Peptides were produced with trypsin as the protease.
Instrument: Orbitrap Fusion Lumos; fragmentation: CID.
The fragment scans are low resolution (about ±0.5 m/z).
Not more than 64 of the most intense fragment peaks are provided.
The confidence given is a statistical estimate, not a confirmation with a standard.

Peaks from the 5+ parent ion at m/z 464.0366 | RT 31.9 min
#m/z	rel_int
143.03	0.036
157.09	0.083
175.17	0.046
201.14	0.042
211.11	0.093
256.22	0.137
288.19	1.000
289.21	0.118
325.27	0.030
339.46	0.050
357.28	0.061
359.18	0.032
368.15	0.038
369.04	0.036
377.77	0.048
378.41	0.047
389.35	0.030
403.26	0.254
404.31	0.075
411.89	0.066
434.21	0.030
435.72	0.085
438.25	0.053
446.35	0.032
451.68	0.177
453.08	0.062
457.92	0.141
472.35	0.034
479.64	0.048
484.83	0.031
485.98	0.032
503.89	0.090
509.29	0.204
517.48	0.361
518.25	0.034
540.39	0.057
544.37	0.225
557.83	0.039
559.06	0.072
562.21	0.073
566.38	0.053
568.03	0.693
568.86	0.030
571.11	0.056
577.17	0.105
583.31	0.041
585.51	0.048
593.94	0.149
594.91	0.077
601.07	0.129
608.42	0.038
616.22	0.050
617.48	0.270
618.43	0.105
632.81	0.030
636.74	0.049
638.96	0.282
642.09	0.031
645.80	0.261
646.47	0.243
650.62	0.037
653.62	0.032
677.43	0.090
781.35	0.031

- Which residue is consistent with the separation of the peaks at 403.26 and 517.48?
  Gap of 114.22 observed, consistent with residue mass 114.04 for asparagine (N).

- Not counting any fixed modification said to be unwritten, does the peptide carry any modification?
  Affirmative: carbamidomethylation on C6.

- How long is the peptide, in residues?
  21 residues.

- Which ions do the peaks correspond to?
  m/z 175.17: y1
m/z 288.19: y2
m/z 403.26: y3
m/z 517.48: y4
m/z 593.94: y11^2
m/z 143.03: b2
m/z 256.22: b3
m/z 781.35: b7
m/z 509.29: b9^2
m/z 577.17: b16^3
m/z 638.96: b18^3
m/z 157.09: y1-18
m/z 404.31: y3 isotope

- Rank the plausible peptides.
  1) AAIHLC(+57.02)DHVITVSHSSANDIR	99%

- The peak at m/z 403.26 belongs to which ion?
  m/z 403.26: y3, the last 3 residues (DIR), charge 1+.

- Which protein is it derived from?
  Glycosyl transferase family 1 (H641_07727, U1EVH4), residues 111 to 131.

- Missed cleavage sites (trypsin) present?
  None were missed.

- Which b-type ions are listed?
  b2, b3, b7, b9, b16 and b18.